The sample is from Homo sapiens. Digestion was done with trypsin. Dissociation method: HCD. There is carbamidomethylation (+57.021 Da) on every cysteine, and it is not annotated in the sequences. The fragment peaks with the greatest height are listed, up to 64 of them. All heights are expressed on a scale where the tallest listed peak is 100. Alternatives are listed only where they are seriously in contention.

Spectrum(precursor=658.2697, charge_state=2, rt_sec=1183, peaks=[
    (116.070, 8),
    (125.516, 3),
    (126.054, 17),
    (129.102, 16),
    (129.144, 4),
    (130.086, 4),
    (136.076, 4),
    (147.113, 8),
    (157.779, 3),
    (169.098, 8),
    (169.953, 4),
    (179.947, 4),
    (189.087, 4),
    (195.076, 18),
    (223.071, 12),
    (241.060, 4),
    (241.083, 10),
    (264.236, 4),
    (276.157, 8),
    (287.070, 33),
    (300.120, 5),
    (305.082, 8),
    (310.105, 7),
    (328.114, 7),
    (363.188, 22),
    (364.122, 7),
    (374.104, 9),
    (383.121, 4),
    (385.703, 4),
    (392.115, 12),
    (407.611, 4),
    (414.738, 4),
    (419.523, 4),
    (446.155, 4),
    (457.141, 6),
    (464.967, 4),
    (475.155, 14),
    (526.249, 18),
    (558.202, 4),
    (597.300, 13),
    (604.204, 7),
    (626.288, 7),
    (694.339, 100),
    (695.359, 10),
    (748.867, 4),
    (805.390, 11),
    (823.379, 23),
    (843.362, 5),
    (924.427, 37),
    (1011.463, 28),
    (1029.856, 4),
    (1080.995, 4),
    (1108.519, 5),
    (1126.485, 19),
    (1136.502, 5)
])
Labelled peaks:
  129.102 y1-H2O
  130.086 y1-NH3
  136.076 immonium Y
  147.113 y1
  169.098 internal-PA
  189.087 internal-ST
  241.083 b2-CH4SO
  276.157 y2
  287.070 b2-H2O
  305.082 b2
  328.114 b3-CH4SO
  363.188 y3
  364.122 a3
  374.104 b3-H2O
  392.115 b3
  475.155 b4-H2O
  526.249 y4
  558.202 b5-CH4SO
  597.300 y5
  604.204 b5-H2O
  694.339 y6
  823.379 y7
  924.427 y8
  1011.463 y9
  1126.485 y10
Best match: (+42.01)-M(+15.99)DSTEPAYSEK
ID confidence: 0.99
Modifications: acetylation on the N-terminus and oxidation on M1; Formula: C54H82N12O24S; Share of listed intensity explained: 70%; Backbone bonds with an ion: 10 of 10; From protein: Elongation factor 1-alpha 2 (EEF1A2, Q05639); Organism: Homo sapiens; Neutral mass: 1314.525 Da